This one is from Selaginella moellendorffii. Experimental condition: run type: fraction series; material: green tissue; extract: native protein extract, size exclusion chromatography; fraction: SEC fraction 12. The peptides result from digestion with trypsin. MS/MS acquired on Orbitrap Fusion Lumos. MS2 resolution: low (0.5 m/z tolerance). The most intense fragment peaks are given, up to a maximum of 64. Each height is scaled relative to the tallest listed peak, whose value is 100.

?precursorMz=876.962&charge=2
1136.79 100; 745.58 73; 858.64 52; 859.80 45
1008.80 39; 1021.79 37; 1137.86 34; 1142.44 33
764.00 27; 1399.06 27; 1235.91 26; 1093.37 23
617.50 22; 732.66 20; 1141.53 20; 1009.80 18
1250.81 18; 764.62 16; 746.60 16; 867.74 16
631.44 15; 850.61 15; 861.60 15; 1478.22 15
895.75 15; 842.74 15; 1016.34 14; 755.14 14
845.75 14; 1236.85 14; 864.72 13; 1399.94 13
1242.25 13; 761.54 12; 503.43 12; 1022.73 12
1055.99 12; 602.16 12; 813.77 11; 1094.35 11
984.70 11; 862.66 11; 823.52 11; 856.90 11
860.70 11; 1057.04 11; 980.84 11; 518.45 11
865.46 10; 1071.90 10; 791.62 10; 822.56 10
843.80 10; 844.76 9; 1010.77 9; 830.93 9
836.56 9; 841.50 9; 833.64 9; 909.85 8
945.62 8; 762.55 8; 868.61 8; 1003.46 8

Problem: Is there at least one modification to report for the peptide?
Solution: None.

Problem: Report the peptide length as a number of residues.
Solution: Number of residues: 14.

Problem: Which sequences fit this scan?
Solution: LLQYVDYINQNIEK (high)

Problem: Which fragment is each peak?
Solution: 503.43 y4, 518.45 b4, 617.50 b5, 631.44 y5, 732.66 b6, 745.58 y6, 746.60 y6 M+1, 858.64 y7, 895.75 b7, 1003.46 y8-18, 1008.80 b8, 1009.80 b8 M+1, 1021.79 y8, 1022.73 y8 M+1, 1136.79 y9, 1137.86 y9 M+1, 1235.91 y10, 1236.85 y10 M+1, 1250.81 b10, 1399.06 y11, 1399.94 y11 M+1

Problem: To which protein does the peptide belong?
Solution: Peptidase M20 dimerisation domain-containing protein (SELMODRAFT_114521, D8SDD4), residues 302 to 315.

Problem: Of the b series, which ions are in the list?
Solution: b4, b5, b6, b7, b8 and b10.